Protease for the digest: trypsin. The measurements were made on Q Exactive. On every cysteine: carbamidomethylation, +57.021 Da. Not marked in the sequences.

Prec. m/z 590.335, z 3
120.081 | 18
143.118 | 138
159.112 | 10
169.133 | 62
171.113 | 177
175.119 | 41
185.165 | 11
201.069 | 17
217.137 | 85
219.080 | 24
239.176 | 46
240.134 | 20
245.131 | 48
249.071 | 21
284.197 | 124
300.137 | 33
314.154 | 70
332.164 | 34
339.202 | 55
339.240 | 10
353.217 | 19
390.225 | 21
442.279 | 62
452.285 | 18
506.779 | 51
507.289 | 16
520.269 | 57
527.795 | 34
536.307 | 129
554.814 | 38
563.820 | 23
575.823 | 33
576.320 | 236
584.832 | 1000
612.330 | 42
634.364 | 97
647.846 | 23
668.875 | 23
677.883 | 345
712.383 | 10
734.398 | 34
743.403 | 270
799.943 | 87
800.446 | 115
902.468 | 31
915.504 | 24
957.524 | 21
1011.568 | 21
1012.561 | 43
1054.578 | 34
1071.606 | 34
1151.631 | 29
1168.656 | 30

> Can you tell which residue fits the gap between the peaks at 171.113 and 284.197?
Peak-to-peak difference 113.084; matches leucine or isoleucine (L/I), residue mass 113.084.

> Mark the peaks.
175.119 -> y1, 442.279 -> y4, 1071.606 -> y10, 536.307 -> y10++, 1168.656 -> y11, 584.832 -> y11++, 634.364 -> y12++, 677.883 -> y13++, 743.403 -> y14++, 799.943 -> y15++, 171.113 -> b2, 284.197 -> b3, 957.524 -> y9-NH3, 1054.578 -> y10-NH3, 527.795 -> y10-NH3++, 1151.631 -> y11-NH3, 575.823 -> y11-H2O++, 576.320 -> y11-NH3++, 668.875 -> y13-H2O++, 734.398 -> y14-H2O++, 143.118 -> a2, 201.069 -> int(MS-H2O), 217.137 -> int(IM-CO), 219.080 -> int(MS), 245.131 -> int(IM), 314.154 -> int(IMS-H2O), 332.164 -> int(IMS), 120.081 -> imm(F), 800.446 -> y15++ 13C

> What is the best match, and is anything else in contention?
AVIMSVPPSAAFRPLGR (very strong)

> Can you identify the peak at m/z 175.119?
m/z 175.119: y1, the last residue (R), charge 1+.

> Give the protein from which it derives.
Alpha/beta hydrolase (DSJ38_15295, A0AB73YSD3), residues 138 to 154; the same sequence is also encoded elsewhere (other genes: 2).

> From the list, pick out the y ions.
y1, y4, y10, y11, y12, y13, y14 and y15.